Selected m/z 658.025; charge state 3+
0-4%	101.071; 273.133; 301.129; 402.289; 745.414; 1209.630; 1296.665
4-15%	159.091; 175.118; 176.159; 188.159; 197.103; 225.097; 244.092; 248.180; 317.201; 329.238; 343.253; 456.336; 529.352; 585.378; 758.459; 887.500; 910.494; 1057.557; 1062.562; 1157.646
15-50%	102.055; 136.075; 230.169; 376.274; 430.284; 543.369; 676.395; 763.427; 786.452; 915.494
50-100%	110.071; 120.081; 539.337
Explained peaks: 102.06 imm. E, 110.07 imm. H, 120.08 imm. F, 136.08 imm. Y, 197.10 int(SH-CO), 225.10 int(SH), 230.17 cleaved tag, 244.09 int(NE), 273.13 int(HY-CO), 301.13 int(HY), 317.20 b1+, 376.27 y1+, 402.29 a2+, 430.28 b2+, 539.34 y2+, 543.37 b3+, 676.40 y3+, 745.41 y4-H2O+, 758.46 a5+, 763.43 y4+, 786.45 b5+, 887.50 a6+, 910.49 y5+, 915.49 b6+, 1057.56 y6+, 1062.56 b7+, 1209.63 b8+, 1296.67 b9+
Suggested sequence: (tmt)-SIINEEFFSHYK(tmt)
Probability correct: 99%
Modifications: a TMT 6/10/11-plex tag on the N-terminus and a TMT 6/10/11-plex tag on K12
Intensity explained: 90%
Backbone bonds with an ion: 10 of 11
Protein's organism: Nematostella vectensis
Order taken from the database: N4-E5

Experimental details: Species sampled: Nematostella vectensis. Sample details: material: decellularized mesoglea (extracellular matrix). The protease here was trypsin. The experiment used Q Exactive as its mass spectrometer.